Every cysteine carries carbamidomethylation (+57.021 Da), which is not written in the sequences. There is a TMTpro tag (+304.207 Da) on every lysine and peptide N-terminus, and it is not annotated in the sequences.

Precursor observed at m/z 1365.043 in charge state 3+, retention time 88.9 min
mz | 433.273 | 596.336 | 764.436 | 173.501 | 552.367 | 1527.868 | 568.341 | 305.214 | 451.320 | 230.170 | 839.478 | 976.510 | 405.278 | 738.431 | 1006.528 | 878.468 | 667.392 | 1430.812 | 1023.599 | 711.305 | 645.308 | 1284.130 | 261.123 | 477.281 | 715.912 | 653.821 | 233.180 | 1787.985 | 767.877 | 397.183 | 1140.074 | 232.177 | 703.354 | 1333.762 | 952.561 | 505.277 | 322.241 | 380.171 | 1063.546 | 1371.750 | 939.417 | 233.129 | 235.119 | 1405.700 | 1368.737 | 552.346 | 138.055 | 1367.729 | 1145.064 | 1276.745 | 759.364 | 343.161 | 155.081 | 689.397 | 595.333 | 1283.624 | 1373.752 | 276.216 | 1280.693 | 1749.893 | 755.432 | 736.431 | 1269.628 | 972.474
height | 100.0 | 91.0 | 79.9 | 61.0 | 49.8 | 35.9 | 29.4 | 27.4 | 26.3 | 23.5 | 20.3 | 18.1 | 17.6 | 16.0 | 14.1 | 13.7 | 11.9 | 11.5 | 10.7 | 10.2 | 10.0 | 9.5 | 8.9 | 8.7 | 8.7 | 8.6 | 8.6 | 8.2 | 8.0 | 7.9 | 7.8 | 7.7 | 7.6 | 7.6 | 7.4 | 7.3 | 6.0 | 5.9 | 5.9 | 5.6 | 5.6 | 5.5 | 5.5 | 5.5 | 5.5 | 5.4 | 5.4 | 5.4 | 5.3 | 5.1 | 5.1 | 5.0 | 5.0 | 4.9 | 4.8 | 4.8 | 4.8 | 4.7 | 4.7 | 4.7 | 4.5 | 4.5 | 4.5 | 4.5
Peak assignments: 451.320: y1 +K, 552.367: y2 +T, 667.392: y3 +D, 738.431: y4 +A, 839.478: y5 +T, 952.561: y6 +L, 1023.599: y7 +A, 1276.745: y10 +PGV, 1333.762: y11 +G, 1430.812: y12 +P, 715.912: y12++, 1527.868: y13 +P, 1787.985: y15 +PY, 433.273: b1 +Q, 596.336: b2 +Y, 878.468: b5 +PAN, 1006.528: b6 +Q, 1063.546: b7 +G, 1405.700: b10 +QDV, 1283.624: b20++, 755.432: y13-H2O++, 1145.064: b18-NH3++, 405.278: a1, 568.341: a2, 155.081: internal PG, 233.129: internal YP-CO, 235.119: internal HP, 261.123: internal YP, 343.161: internal QDV, 397.183: internal TGTH, 505.277: internal PPGPGV, 305.214: intact tag, 1284.130: b20++ isotope
Peptide candidates: {"QYPANQGQDVEYLVTGTHPYPPGPGVALTADTK": "secure"}
Chemical formula: C172[13C]14H284N42[15N]4O57; Calculated monoisotopic mass: 4092.1090 Da; Matched intensity: 63%; Backbone bonds with an ion: 18 of 32; From protein: Pleiotropic regulator 1 (Plrg1, Q9WUC8); Species: Rattus norvegicus; Neutral mass: 4092.107 Da; Stretches of unproven order: P3-N5, Q8-V10, E11-H18, P19-Y20, P24-V26

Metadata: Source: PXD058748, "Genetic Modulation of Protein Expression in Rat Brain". In terms of species, the sample is from Rattus norvegicus. Experimental condition: material: whole brain. The protease here was trypsin. Data were collected with HCD fragmentation on Orbitrap Fusion.